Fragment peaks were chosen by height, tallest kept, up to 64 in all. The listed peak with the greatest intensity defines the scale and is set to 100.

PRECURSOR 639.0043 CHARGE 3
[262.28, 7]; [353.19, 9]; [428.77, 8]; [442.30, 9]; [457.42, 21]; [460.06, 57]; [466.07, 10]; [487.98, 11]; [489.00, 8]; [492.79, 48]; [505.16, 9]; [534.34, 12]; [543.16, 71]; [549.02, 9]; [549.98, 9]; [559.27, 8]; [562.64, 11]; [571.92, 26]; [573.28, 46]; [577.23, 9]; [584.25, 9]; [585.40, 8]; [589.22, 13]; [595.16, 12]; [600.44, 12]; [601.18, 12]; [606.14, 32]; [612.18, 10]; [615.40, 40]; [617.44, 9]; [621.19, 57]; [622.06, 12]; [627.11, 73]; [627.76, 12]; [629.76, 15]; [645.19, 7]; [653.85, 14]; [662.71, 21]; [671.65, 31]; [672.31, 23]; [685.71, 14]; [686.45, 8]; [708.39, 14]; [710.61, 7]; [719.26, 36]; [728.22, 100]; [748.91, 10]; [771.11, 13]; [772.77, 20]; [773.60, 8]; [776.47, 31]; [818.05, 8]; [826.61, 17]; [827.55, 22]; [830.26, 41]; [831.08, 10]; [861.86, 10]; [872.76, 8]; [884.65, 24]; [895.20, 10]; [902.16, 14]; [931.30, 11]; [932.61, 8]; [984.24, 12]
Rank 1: KIEHAEFETGSLLPSEK
Conf.: 99%
Matched intensity: 47% | Protein match: Trehalose operon repressor (C8U37_11343, A0A2T5III5) | Observed mass: 1913.991 Da | Order taken from the database: K1-E3, H4-E6, F7-E8, P14-K17
Interpreted peaks:
728.22 b13^2
543.16 b9^2
460.06 y4
492.79 b8^2
573.28 y5
830.26 y8
615.40 b11^2
719.26 b13-H2O^2
671.65 b12^2
571.92 b10^2
772.77 y14^2
708.39 b6
534.34 b9-H2O^2
984.24 b8
931.30 y9
831.08 y8 iso1
466.07 y9^2
353.19 b3-H2O
686.45 y6

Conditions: The sample was prepared from Trichococcus patagoniensis. Sample details: strain: DSM 18806T; material: cells; treatment: growth at 30 °C; extract: French press lysate, in-gel tryptic digest; fraction: gel slice c. Proteins were proteolysed with trypsin. Mass spectrometer LTQ Orbitrap, fragmentation CID. Expect fragment mass errors of up to 0.5 m/z.